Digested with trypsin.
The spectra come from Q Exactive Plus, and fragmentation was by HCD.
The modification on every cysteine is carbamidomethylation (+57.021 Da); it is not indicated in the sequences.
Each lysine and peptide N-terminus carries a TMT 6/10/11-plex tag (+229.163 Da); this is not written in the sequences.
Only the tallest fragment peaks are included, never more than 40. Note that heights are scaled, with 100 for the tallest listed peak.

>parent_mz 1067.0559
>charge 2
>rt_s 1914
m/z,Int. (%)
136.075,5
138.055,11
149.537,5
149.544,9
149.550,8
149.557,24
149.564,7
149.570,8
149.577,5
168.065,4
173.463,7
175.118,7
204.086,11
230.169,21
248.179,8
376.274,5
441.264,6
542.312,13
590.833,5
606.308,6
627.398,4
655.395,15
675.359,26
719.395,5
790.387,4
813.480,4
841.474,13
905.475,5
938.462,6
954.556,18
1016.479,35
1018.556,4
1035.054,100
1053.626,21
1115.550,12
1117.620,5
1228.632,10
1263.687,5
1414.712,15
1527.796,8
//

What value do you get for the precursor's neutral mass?
2132.097 Da. Working: subtract the proton mass 1.00728 from the m/z, then multiply by 2.

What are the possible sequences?
1. M[Oxidation]GATIWLVPEDICQVR [firm, 99%]

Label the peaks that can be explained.
175.118 y1
675.359 y5
790.387 y6
1016.479 y8
1115.550 y9
1228.632 y10
1414.712 y11
1527.796 y12
606.308 b4
719.395 b5
905.475 b6
1018.556 b7
1117.620 b8
441.264 b3-CH4SO
542.312 b4-CH4SO
655.395 b5-CH4SO
841.474 b6-CH4SO
954.556 b7-CH4SO
1053.626 b8-CH4SO
1035.054 prec-CH4SO++
230.169 whole tag

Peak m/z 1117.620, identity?
m/z 1117.620 corresponds to b8, i.e. the first 8 residues (MGATIWLV), charge 1+.